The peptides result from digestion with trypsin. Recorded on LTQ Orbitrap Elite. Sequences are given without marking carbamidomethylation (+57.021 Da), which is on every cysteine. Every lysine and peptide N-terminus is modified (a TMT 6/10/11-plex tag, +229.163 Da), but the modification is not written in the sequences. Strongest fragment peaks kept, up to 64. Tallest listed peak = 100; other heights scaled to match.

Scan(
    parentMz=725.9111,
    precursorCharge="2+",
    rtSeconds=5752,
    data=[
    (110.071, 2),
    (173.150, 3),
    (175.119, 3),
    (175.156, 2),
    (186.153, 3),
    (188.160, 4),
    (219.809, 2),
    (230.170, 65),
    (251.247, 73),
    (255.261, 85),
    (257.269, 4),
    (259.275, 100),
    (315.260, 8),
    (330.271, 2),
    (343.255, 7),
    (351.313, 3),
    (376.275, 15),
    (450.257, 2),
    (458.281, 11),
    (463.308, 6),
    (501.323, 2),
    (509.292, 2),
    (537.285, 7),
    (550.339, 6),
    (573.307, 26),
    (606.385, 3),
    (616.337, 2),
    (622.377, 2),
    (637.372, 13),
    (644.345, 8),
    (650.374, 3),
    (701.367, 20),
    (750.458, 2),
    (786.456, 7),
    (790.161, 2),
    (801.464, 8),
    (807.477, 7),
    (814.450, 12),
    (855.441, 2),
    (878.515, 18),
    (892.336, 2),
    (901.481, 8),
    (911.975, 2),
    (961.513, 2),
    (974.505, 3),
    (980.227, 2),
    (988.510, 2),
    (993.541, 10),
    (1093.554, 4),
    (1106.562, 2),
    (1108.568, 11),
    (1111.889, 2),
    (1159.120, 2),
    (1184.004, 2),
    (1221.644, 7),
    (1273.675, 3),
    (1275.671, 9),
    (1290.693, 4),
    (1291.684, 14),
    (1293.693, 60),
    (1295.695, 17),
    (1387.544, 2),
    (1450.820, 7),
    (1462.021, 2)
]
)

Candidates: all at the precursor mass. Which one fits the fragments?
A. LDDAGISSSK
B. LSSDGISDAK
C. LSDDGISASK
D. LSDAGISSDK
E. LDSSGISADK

Candidate A: LDDAGISSSK. The number of matched b and y ions is 17 for A, 3 for B, 5 for C, 4 for D and 5 for E.

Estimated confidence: almost certain, 99%
Peak identities: 376.28 (y1), 463.31 (y2), 550.34 (y3), 637.37 (y4), 750.46 (y5), 807.48 (y6), 878.52 (y7), 993.54 (y8), 1108.57 (y9), 343.26 (b1), 458.28 (b2), 573.31 (b3), 644.35 (b4), 701.37 (b5), 814.45 (b6), 901.48 (b7), 988.51 (b8), 315.26 (a1), 786.46 (a6), 1450.82 (parent), 230.17 (cleaved tag)